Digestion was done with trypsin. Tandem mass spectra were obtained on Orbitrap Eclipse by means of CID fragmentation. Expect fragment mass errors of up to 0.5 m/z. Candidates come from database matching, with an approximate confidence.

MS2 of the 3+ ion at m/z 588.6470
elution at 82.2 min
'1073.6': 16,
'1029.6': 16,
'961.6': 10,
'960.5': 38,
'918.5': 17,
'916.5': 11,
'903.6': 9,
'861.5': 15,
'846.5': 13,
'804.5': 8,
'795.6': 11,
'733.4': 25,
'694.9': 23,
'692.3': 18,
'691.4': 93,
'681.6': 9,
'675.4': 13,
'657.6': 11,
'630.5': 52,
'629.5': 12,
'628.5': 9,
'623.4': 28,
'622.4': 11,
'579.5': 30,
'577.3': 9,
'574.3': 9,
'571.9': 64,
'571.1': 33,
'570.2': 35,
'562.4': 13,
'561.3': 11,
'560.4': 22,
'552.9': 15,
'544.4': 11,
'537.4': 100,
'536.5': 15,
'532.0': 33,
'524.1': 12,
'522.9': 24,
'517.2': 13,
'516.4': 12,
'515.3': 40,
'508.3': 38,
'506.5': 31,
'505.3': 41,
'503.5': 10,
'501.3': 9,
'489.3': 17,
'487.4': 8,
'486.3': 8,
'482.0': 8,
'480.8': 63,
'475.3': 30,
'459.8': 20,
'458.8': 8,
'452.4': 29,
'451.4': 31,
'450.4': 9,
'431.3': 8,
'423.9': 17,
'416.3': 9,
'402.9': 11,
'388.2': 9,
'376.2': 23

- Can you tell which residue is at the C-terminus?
  R (arginine).

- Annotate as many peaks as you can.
  y3 +NSR: 376.2
y4 +E: 505.3
y5 +W: 691.4
y6 +L: 804.5
y6++: 402.9
y7 +G: 861.5
y7++: 431.3
y8 +G: 918.5
y8++: 459.8
b2 +[TMTpro]-LA: 489.3
b4 +DE: 733.4
b5 +L: 846.5
b6 +G: 903.6
b7 +G: 960.5
b7++: 480.8
b8 +L: 1073.6
b8++: 537.4
b9++ +W: 630.5
b10++ +E: 694.9
b12++ +NS: 795.6
y4-H2O: 487.4
y5 M+1: 692.3
b7 M+1: 961.6

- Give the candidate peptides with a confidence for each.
  * [TMTpro]-LADELGGLWENSR (99%)

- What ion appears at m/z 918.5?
  The peak at m/z 918.5 belongs to y8, i.e. the last 8 residues (GGLWENSR), charge 1+.

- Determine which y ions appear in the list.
  y3, y4, y5, y6, y7 and y8.